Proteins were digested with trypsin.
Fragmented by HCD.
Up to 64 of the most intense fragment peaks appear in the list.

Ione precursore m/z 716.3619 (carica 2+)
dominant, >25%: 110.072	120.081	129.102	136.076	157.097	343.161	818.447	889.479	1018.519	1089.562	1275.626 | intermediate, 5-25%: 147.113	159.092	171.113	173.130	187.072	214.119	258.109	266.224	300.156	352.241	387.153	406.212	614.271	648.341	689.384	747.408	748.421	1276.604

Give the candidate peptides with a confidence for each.
  [Carbamyl]-IGEAEAAVIEAMGK, probability 99%

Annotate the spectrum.
147.113 [y1]; 406.212 [y4]; 648.341 [y6]; 747.408 [y7]; 818.447 [y8]; 889.479 [y9]; 1018.519 [y10]; 1089.562 [y11]; 1275.626 [y13]; 157.097 [b1]; 214.119 [b2]; 343.161 [b3]; 129.102 [a1]; 171.113 [internal-AV]; 187.072 [internal-GE]; 258.109 [internal-GEA]; 387.153 [internal-GEAE]

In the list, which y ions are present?
y1, y4, y6, y7, y8, y9, y10, y11 and y13.

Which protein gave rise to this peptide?
Flotillin-2 (FLOT2, Q14254), residues 322 to 335.

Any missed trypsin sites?
It has none.